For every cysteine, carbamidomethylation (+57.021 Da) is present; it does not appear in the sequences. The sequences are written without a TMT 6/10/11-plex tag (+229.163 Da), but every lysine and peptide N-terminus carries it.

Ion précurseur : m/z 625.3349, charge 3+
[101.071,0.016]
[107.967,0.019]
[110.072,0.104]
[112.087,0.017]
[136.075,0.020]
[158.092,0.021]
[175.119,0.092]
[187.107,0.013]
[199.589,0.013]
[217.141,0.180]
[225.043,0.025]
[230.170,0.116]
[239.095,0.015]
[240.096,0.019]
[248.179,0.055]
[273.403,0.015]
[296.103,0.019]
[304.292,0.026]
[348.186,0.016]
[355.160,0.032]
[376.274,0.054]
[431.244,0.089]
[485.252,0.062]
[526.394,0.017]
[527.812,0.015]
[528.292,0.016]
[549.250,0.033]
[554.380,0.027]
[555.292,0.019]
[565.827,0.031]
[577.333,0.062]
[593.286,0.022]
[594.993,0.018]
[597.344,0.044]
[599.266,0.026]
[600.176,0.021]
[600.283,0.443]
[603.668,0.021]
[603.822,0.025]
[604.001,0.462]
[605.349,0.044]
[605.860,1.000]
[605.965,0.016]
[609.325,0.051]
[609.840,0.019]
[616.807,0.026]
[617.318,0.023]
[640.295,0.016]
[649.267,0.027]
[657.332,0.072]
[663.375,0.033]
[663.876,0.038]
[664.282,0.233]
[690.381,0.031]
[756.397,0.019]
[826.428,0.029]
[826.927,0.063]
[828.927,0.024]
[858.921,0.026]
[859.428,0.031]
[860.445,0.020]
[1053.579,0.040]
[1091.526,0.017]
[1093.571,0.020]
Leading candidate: GM[Oxidation]DDPKVPEQQR
Match confidence: confident
Next best: none in contention
Modified residues: oxidation on M2 | Formula: C73[13C]8H134N20[15N]2O26S | Error: +3.2 ppm | Bond coverage: 5 of 11 | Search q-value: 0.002 | Protein match: Carnitine O-acetyltransferase (Crat, Q704S8) | Position in protein: 481-492 | Neutral mass: 1872.983 Da | Order not fixed by the main ion series: G1-D3, P5-K6, P8-Q11
Assignments: 101.071 (imm. Q) | 112.087 (imm. R-NH3) | 158.092 (y1-NH3) | 175.119 (y1) | 230.170 (whole tag) | 355.160 (int(PEQ)) | 549.250 (b3) | 597.344 (y8-NH3^2) | 600.283 (b4-CH4SO) | 604.001 (prec-CH4SO^3) | 605.860 (y8^2) | 657.332 (y5) | 663.375 (y9^2) | 663.876 (y9^2 13C) | 664.282 (b4) | 756.397 (y6)

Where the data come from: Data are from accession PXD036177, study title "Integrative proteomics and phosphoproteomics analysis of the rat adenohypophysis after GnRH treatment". Sample organism: Rattus norvegicus. The sample: material: adenohypophysis; multiplexed conditions: negative control and GnRH (gonadorelin) treated. Proteins were subjected to digestion with trypsin. Peptides were fragmented with HCD and the spectra were recorded on Q Exactive HF.